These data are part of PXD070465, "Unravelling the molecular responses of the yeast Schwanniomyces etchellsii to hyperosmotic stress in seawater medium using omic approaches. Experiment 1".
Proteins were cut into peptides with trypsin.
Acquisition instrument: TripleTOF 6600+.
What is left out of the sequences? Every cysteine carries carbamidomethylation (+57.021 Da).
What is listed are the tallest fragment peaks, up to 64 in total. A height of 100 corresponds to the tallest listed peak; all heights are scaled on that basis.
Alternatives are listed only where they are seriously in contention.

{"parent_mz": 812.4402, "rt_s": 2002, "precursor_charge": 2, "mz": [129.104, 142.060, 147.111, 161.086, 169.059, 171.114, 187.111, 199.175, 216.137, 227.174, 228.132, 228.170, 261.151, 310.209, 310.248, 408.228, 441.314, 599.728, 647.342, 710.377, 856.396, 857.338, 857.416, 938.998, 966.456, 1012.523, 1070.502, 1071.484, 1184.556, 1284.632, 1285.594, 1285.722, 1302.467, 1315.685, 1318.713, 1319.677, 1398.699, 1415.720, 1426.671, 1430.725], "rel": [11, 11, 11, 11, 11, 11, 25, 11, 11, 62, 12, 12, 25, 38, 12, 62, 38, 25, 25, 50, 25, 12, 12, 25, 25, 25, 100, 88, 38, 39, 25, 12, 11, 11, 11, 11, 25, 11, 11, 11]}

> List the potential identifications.
LLITLSQFNDAFNK
Posterior probability: 0.99
Close rivals: nothing close

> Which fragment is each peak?
y1+ +K 147.111, y2+ +N 261.151, y3+ +F 408.228, y9+ 1070.502, y11+ +TL 1284.632, b2+ +LL 227.174, b4+ +IT 441.314, y1-H2O+ 129.104, y8-NH3+ 966.456

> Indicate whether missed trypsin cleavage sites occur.
There are none.

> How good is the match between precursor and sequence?
The expected m/z is 812.4407, making the error -0.6 ppm.

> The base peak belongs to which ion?
m/z 1070.502 is y9+: the last 9 residues (SQFNDAFNK), charge 1+.